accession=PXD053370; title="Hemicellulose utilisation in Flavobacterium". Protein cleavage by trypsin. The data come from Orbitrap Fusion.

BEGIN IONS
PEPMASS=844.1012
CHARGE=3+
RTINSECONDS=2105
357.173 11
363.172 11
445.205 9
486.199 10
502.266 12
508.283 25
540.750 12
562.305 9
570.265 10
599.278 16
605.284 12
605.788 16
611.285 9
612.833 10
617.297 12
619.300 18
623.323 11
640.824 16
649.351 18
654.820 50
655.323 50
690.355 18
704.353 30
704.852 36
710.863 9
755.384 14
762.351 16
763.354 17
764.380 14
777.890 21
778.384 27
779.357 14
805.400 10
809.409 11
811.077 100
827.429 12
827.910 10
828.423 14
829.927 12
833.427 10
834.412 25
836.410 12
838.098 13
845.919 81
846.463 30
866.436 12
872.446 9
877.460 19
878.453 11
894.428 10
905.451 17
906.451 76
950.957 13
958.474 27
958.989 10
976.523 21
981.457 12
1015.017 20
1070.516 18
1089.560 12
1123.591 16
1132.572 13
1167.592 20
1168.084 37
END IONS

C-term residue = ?
Lysine [K].

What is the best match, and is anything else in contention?
- VPASFLQEHNNAVFVLDKEASSK, very strong, 99%

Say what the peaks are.
502.266: b5, 562.305: y10++, 619.300: b11++, 649.351: y6, 654.820: b12++, 655.323: b12++ M+1, 704.353: b13++, 704.852: b13++ M+1, 764.380: y7, 777.890: b14++, 811.077: y22+++, 827.429: b15++, 829.927: y15++, 838.098: parent-H2O+++, 872.446: b8, 877.460: y8, 958.474: y17++, 976.523: y9, 1015.017: y18++, 1123.591: y10, 1167.592: y21++, 1168.084: y21++ M+1
Further peaks fit a co-eluting peptide: MAGIYHNSAYIIDTDGTEAGLYR, charge 3, m/z 844.40; its peaks: 508.283: y4, 809.409: y7, 866.436: y8, 981.457: y9